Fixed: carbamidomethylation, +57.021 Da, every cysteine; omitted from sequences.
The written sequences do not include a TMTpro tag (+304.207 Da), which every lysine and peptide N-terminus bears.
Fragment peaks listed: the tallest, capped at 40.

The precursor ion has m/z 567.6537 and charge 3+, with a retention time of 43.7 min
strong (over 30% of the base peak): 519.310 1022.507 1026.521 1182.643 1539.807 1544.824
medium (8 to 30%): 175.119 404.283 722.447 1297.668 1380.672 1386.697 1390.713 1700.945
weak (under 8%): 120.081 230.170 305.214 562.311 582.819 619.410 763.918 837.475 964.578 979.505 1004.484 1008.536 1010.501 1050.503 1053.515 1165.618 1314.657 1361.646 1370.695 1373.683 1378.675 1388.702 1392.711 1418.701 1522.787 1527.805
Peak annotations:
175.119 y1
722.447 y3
837.475 y4
1182.643 y7
1297.668 y8
404.283 b1
519.310 b2
979.505 b6
763.918 b8++
1165.618 y7-NH3
582.819 y7-H2O++
1700.945 precursor
1008.536 internal-PTFDKD
120.081 immonium F
305.214 whole tag
Top hit: VDPTFDKDR
Confidence: secure
Runners-up: -
Chemical formula: C63[13C]14H123N15[15N]4O23
Calculated mass: 1699.9390 Da
Bond coverage: 5 of 8
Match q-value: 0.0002
Protein: Mitochondrial import inner membrane translocase subunit TIM44 (Timm44, O35094)
Location: 307-315
Taxon: Rattus norvegicus
Order taken from the database: P3-F5, K7-D8

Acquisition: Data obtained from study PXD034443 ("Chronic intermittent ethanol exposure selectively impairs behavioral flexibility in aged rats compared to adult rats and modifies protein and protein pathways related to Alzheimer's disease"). The analysed material came from Rattus norvegicus. Digestion of the proteins employed trypsin. The data come from Q Exactive HF.